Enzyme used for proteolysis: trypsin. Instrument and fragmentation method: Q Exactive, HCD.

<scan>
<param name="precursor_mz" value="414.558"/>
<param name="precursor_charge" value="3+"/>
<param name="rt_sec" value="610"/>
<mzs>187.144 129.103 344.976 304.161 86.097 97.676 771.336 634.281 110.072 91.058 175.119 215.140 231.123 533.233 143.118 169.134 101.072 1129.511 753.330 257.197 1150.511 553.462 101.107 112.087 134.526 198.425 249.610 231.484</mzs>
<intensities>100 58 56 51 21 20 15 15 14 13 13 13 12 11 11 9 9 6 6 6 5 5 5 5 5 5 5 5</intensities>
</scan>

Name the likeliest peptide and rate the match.
#1 TLKKHTNDER: 99%

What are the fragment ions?
imm L/I: 86.097
imm K: 101.107
imm H: 110.072
imm R-17: 112.087
y1: 175.119
a2: 187.144
b2: 215.140
int KK: 257.197
y2: 304.161
y4: 533.233
y5: 634.281
y6-18: 753.330
y6: 771.336

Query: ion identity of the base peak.
The ion a2 accounts for m/z 187.144: the first 2 residues (TL), charge 1+, minus CO.

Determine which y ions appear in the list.
y1, y2, y4, y5 and y6.